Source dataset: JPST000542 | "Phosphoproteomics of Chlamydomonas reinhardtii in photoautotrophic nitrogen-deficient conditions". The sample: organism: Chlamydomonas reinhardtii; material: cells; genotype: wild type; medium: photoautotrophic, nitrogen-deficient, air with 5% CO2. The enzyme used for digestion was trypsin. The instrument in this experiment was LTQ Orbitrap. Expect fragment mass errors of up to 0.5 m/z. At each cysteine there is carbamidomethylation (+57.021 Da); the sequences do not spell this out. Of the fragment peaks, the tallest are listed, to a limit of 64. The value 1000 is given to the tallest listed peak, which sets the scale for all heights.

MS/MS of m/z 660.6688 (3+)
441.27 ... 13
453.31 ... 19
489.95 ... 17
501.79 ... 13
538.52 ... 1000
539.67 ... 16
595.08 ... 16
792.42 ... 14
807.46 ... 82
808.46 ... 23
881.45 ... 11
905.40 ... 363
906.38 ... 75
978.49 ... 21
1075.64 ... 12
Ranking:
1. S[Phospho]REPELLPPPPAAPSSVR	90%
PTMs: phosphorylation on S1; Elemental formula: C84H139N24O29P; Bonds covered: 3 of 17; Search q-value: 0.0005
Peak annotations: 538.52 is y11 2+; 905.40 is b7; 807.46 is b7-H3PO4; 906.38 is b7 M+1; 808.46 is b7-H3PO4 M+1; 978.49 is y10; 1075.64 is y11; 881.45 is y9